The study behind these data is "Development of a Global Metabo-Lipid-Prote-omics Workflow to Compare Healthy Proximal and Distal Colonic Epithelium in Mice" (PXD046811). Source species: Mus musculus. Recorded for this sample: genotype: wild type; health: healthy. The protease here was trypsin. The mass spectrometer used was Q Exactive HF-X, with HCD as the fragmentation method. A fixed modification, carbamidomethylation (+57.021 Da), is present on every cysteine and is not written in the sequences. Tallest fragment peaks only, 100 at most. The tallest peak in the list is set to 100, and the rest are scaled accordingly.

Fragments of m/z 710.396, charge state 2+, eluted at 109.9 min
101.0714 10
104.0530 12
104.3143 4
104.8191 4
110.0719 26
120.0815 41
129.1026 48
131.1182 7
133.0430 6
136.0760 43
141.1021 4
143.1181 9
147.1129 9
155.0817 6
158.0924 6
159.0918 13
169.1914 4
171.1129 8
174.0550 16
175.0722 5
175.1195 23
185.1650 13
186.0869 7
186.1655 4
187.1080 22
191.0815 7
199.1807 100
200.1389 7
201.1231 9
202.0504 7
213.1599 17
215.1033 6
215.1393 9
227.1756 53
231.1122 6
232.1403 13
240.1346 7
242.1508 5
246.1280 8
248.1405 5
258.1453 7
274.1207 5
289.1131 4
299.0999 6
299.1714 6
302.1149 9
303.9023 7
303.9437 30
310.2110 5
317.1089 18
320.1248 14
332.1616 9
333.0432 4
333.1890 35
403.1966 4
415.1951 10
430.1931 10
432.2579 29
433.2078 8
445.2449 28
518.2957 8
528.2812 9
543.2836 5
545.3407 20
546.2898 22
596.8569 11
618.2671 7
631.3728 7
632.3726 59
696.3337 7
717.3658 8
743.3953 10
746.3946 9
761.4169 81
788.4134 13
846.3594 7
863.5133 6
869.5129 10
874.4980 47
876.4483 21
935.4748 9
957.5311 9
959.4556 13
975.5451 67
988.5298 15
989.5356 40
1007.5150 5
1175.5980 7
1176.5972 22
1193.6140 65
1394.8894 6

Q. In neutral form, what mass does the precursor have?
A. 1418.777 Da; that is (m/z − 1.00728) times 2.

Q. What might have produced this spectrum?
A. LLW[Dioxidation]TLESLVTGR
Certainty: 0.90

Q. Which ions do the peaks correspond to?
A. y1+ at 175.1195 | y2+ at 232.1403 | y3+ at 333.1890 | y4+ at 432.2579 | y5+ at 545.3407 | y6+ at 632.3726 | y7+ at 761.4169 | y8+ at 874.4980 | y9+ at 975.5451 | y10+ at 1193.6140 | b2+ at 227.1756 | b3+ at 445.2449 | b4+ at 546.2898 | b6+ at 788.4134 | b8+ at 988.5298 | y1-NH3+ at 158.0924 | y7-H2O+ at 743.3953 | y9-H2O+ at 957.5311 | y10-H2O+ at 1175.5980 | y10-NH3+ at 1176.5972 | b4-H2O+ at 528.2812 | a2+ at 199.1807 | a4+ at 518.2957 | internal-LV-CO at 185.1650 | internal-SL at 201.1231 | internal-LV at 213.1599 | internal-TL at 215.1393 | internal-VTG-H2O at 240.1346 | internal-VTG at 258.1453 | internal-W[Dioxidation]T-H2O at 302.1149 | internal-W[Dioxidation]T at 320.1248 | internal-LW[Dioxidation] at 332.1616 | internal-LW[Dioxidation]T-H2O at 415.1951 | internal-LW[Dioxidation]T at 433.2078 | immonium W at 159.0918

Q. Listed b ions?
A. b2, b3, b4, b6 and b8.

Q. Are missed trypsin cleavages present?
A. None.

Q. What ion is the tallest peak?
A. The peak at m/z 199.1807 is the ion a2+, which here means the first 2 residues (LL), charge 1+, minus CO.